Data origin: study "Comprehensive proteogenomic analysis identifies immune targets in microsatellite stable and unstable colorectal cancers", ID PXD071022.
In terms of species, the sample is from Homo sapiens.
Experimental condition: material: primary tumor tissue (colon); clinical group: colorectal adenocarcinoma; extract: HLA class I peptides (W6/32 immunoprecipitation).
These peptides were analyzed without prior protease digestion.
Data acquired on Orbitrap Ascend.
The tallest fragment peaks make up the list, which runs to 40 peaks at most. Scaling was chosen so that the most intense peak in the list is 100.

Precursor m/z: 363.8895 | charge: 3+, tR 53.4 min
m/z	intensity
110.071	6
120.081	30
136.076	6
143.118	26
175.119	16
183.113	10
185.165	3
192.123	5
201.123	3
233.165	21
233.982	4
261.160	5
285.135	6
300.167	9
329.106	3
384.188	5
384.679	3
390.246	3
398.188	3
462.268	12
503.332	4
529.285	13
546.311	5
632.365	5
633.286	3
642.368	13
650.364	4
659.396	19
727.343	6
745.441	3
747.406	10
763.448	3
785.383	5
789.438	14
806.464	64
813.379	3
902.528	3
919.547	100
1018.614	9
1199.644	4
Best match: AVIFINTRR (confidence 0.50); alternatively AVIFLNTRR (confidence 0.50)
I/L variants: identical fragment masses.
Precursor neutral mass: 1088.647 Da
Peak labels, assuming the first: 919.547 y7, 806.464 y6, 120.081 immonium F, 143.118 a2, 233.165 int. IF-28, 659.396 y5, 175.119 y1, 789.438 y6-17, 529.285 y4-17, 642.368 y5-17, 1018.614 y8, 261.160 int. IF, 546.311 y4, 902.528 y7-17